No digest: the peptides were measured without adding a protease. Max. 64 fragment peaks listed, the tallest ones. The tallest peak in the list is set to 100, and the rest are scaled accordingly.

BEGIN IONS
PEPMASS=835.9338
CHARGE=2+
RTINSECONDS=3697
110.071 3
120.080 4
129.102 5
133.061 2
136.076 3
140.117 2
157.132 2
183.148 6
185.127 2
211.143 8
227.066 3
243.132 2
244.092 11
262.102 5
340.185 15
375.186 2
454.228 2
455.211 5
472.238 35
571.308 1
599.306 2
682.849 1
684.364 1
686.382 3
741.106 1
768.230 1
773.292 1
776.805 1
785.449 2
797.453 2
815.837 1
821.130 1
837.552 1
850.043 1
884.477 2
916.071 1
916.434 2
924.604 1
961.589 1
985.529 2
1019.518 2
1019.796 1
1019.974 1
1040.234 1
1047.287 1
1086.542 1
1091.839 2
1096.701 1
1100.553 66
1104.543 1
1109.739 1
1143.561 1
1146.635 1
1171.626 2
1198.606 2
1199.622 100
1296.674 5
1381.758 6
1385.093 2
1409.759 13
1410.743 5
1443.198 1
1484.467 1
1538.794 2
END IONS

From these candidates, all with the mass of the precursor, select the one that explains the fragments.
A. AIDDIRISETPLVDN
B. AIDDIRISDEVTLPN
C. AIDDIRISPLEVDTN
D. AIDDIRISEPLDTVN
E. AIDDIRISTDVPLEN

Answer: E (AIDDIRISTDVPLEN).

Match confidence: 99%
Labelled peaks:
b11	1199.62
b10	1100.55
y4	472.24
internal PLE	340.19
b13	1409.76
y2-H2O	244.09
internal PL	211.14
a13	1381.76
internal PL-CO	183.15
y4-NH3	455.21
b12	1296.67
y2	262.10
b8	884.48
b14	1538.79
y1	133.06
a2	157.13
a11	1171.63
y3	375.19
b7	797.45
y4-H2O	454.23
internal LE	243.13
b9	985.53
b2	185.13
b6	684.36
y5	571.31